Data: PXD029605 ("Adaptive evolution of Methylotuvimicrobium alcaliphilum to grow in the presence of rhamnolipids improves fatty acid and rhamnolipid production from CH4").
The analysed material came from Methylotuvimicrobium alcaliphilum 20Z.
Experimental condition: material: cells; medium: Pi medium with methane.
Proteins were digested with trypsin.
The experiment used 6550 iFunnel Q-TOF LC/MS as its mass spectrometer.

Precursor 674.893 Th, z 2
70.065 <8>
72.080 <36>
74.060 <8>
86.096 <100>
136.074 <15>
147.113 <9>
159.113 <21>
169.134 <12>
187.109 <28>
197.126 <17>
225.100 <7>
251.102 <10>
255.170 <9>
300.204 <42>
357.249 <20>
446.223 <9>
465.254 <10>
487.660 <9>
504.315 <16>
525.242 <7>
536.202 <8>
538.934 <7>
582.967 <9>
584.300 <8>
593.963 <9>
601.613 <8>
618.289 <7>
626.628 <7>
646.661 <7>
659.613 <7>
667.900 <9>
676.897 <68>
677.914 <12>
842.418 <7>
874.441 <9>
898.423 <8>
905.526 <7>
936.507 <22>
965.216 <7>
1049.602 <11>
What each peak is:
  70.065 Imm-P
  72.080 Imm-V
  86.096 Imm-L/I
  147.113 y1
  159.113 a2
  187.109 b2
  357.249 y3
  504.315 y4
  936.507 y8
  1049.602 y9
Top hit: SVLLGDLFFPLK
Assignment confidence: 99%
Modified residues: none; Elemental formula: C67H105N13O16; Theoretical neutral mass: 1347.7802 Da; Explained intensity: 43%; Bond coverage: 6 of 11; Source protein: Potassium channel (MEALZ_0622, G4T0N7)